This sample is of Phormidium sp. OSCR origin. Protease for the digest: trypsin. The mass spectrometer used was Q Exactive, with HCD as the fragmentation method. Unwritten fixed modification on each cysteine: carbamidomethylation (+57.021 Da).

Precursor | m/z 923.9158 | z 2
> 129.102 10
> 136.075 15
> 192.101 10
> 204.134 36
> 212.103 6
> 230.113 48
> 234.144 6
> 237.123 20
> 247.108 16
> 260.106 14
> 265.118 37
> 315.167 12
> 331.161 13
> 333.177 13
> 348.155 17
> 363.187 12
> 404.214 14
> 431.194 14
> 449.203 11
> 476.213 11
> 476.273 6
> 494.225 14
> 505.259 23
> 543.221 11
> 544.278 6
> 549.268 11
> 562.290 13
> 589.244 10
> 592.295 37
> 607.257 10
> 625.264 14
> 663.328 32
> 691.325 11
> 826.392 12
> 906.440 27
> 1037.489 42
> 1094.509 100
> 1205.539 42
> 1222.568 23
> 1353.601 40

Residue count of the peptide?
Residue count: 17.

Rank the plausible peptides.
YTTQMQGPNYASTAEGK 99%

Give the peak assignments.
129.10 (y1-H2O), 136.08 (imm(Y)), 204.13 (y2), 212.10 (int(PN)), 230.11 (int(TQ)), 237.12 (a2), 247.11 (b2-H2O), 260.11 (int(QM)), 265.12 (b2), 315.17 (y3-H2O), 331.16 (int(TTQ)), 333.18 (y3), 348.16 (b3-H2O), 404.21 (y4), 476.21 (b4-H2O), 494.23 (b4), 505.26 (y5), 592.30 (y6), 607.26 (b5-H2O), 625.26 (b5), 663.33 (y7), 826.39 (y8), 1037.49 (y10), 1094.51 (y11), 1205.54 (y12-NH3), 1222.57 (y12), 1353.60 (y13)

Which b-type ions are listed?
b2, b4 and b5.

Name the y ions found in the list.
y2, y3, y4, y5, y6, y7, y8, y10, y11, y12 and y13.

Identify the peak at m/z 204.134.
The ion observed at m/z 204.134 is y2. It represents the last 2 residues (GK), charge 1+.

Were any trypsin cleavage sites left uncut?
The peptide contains none.